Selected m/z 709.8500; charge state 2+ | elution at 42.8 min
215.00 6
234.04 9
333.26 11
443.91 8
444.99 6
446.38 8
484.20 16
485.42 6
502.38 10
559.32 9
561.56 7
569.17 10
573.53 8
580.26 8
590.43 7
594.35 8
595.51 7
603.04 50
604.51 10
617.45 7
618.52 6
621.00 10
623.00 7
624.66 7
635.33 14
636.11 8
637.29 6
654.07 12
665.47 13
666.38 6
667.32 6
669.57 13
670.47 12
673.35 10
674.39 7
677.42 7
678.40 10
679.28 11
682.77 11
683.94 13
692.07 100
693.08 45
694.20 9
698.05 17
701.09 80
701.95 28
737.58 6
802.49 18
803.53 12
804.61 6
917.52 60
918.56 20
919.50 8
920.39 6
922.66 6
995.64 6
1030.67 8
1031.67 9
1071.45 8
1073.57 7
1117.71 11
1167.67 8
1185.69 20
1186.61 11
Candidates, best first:
* DVSSLDTPQEISK, probability 0.90
Molecular formula: C59H99N15O25
Monoisotopic mass: 1417.6937 Da
Mass error: -5.8 ppm
Explained intensity: 39%
Cleavages seen: 7 of 12
From protein: Carbohydrate diacid regulator (SAMN02745229_02065, A0A1M5Z8H9)
Stretches of unproven order: D1-V2, T7-P8, Q9-I11, S12-K13
Fragment assignments:
701.09  parent-H2O 2+
917.52  y8
603.04  y11 2+
1185.69  b11
918.56  y8 M+1
802.49  y7
484.20  b5-H2O
1117.71  y10
1186.61  b11 M+1
502.38  b5
604.51  y5
559.32  y10 2+
234.04  y2
1167.67  b11-H2O
1030.67  y9
617.45  b6
215.00  b2

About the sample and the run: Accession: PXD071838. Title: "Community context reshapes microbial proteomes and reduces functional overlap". Pellets sonicated, supernatant proteins enriched with StrataClean beads; SDS-PAGE lanes cut and in-gel digested (pairwise pellets: S-Trap plus basic pH RP fractionation). C18 nanoLC 100 min gradient, CID on LTQ Orbitrap, Orbitrap Velos Pro or Orbitrap Elite. Digested with trypsin. The technique used to fragment the peptides was CID. Fragments were measured at unit resolution, so match them within 0.5 m/z.